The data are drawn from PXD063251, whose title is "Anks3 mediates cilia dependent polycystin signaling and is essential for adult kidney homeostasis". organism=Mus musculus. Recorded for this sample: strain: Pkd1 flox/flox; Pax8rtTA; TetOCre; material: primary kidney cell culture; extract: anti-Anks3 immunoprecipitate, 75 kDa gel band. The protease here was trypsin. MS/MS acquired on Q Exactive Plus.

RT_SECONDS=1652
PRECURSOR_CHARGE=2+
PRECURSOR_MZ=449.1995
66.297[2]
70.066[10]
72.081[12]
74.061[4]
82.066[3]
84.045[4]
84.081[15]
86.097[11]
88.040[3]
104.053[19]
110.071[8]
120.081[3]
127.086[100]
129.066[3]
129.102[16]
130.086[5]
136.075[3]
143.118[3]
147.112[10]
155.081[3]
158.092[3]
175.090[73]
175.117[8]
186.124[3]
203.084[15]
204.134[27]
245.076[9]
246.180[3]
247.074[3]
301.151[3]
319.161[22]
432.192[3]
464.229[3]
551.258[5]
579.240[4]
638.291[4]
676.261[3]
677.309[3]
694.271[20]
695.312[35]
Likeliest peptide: AMGSSTMGR
Confidence: 99%
Other contenders: nothing close
Modified residues: none | Calculated monoisotopic mass: 896.3844 Da | Explained intensity: 35% | Cleavages seen: 5 of 8 | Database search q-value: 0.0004 | Measured neutral mass: 896.384 Da | Specificity: one end was not made by the enzyme | Order not fixed by the main ion series: A1-M2, T6-G8
Fragment assignments: 74.061 immonium T, 104.053 immonium M, 158.092 y1-17, 175.090 a2, 175.117 y1, 203.084 b2, 464.229 y4, 551.258 y5, 638.291 y6, 695.312 y7